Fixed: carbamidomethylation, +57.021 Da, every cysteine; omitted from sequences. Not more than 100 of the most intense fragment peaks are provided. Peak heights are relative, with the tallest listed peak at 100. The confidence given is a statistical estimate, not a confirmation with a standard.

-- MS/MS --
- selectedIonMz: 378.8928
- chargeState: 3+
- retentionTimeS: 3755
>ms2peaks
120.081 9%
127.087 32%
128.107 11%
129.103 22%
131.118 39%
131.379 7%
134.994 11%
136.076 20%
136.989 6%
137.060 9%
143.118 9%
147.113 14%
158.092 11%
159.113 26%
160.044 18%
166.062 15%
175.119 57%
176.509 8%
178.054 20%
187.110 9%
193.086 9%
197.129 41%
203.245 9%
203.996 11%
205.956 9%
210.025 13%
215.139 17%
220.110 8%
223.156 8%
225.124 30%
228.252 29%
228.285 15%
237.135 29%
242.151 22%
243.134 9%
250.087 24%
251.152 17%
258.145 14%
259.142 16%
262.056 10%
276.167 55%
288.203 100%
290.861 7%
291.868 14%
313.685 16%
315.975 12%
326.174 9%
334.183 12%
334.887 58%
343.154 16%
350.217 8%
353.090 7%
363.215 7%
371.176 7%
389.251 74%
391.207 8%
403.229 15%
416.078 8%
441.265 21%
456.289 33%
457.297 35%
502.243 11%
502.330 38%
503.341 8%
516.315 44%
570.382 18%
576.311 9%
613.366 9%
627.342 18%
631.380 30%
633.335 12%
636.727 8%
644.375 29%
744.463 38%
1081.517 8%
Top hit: GPVHLEIITR 99%
Modifications: none
Intensity explained: 28%
Measured neutral mass: 1133.657 Da
Residues the ladder does not order: G1-V3
Marked peaks:
- a2, 127.09
- y1-NH3, 158.09
- y1, 175.12
- y2-NH3, 259.14
- y2, 276.17
- int. VHL, 350.22
- a4, 363.22
- y3, 389.25
- b4, 391.21
- y7++, 441.27
- y4, 502.33
- int. PVHLE, 576.31
- y5-H2O, 613.37
- y5, 631.38
- b6, 633.34
- y6, 744.46

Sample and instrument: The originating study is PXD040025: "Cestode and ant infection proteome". The sample is from Temnothorax nylanderi. Haemolymph in ammonium bicarbonate, reduced (DTT), alkylated (iodoacetamide), LysC/trypsin digested, C18 StageTip; nanoLC 50 cm C18, 90 min gradient, Orbitrap Exploris 480 Top20 DDA with HCD. Proteins were digested with trypsin. Note that fragmentation was by HCD.